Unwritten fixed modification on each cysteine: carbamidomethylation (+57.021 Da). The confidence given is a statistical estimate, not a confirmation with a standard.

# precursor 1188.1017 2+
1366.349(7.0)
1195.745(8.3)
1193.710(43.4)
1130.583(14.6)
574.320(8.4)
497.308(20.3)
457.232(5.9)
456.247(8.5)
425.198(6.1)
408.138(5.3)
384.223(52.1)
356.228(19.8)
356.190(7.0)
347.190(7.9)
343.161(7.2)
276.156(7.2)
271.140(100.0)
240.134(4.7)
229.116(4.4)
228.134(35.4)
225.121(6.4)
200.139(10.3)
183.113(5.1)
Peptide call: [Carbamyl]-LNLLDLDYELAEQLDNIAEK
Conf.: tentative, 40%
Other contenders: none of these - tentative, 60%
Peak labels:
1366.349(7.0) (none)
1195.745(8.3) (none)
1193.710(43.4) (none)
1130.583(14.6) (none)
574.320(8.4) (y5+)
497.308(20.3) (b4+)
457.232(5.9) (int. LDLD)
456.247(8.5) (int. NLLD)
425.198(6.1) (none)
408.138(5.3) (int. DYE)
384.223(52.1) (b3+)
356.228(19.8) (a3+)
356.190(7.0) (none)
347.190(7.9) (y3+)
343.161(7.2) (int. LDN)
276.156(7.2) (y2+)
271.140(100.0) (b2+)
240.134(4.7) (none)
229.116(4.4) (int. LD)
228.134(35.4) (int. NL)
225.121(6.4) (none)
200.139(10.3) (int. NL-CO)
183.113(5.1) (none)

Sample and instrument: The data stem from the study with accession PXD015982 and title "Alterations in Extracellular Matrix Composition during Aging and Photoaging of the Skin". Sample source (organism): Homo sapiens. Cryo-milled skin was extracted step-wise into a cellular fraction (NaCl/CHAPS), a soluble ECM fraction (chaotrope) and an insoluble ECM fraction (CNBr digest). Each fraction was digested by FASP with trypsin and analysed by nanoLC C18 120-min gradient on an LTQ Orbitrap Velos with top-20 CID. Recorded for this sample: material: skin, forearm (sun-exposed). Proteins were proteolysed with trypsin. Data acquired on LTQ Orbitrap Velos.